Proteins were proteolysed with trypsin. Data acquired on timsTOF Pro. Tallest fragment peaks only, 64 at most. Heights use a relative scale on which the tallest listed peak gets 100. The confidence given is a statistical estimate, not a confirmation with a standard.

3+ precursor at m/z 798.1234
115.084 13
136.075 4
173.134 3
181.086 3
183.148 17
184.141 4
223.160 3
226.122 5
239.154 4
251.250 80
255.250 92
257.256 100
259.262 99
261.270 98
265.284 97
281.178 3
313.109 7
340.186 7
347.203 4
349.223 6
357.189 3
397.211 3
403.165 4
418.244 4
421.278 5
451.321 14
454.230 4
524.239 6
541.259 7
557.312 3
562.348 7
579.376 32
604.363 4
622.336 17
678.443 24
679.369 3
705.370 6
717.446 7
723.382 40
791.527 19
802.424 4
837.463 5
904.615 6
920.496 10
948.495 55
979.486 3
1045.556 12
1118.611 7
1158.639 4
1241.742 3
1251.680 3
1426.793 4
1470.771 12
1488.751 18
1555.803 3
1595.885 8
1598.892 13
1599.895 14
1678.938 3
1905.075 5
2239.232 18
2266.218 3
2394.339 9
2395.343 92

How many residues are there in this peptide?
The peptide is 16 residues long.

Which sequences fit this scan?
* [TMTpro]-TTDTPQPLENSLLVQK[TMTpro] | 0.99

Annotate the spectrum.
340.186: int(PLE), 451.321: y1, 454.230: int(PLEN), 541.259: int(PLENS), 562.348: y2-NH3, 579.376: y2, 622.336: b3, 678.443: y3, 705.370: b4-H2O, 723.382: b4, 791.527: y4, 802.424: b5-H2O, 904.615: y5, 920.496: a6, 948.495: b6, 1045.556: b7, 1158.639: b8, 1488.751: b11

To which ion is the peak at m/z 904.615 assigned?
m/z 904.615 corresponds to y5, i.e. the last 5 residues (LLVQK), charge 1+.

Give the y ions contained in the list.
y1, y2, y3, y4 and y5.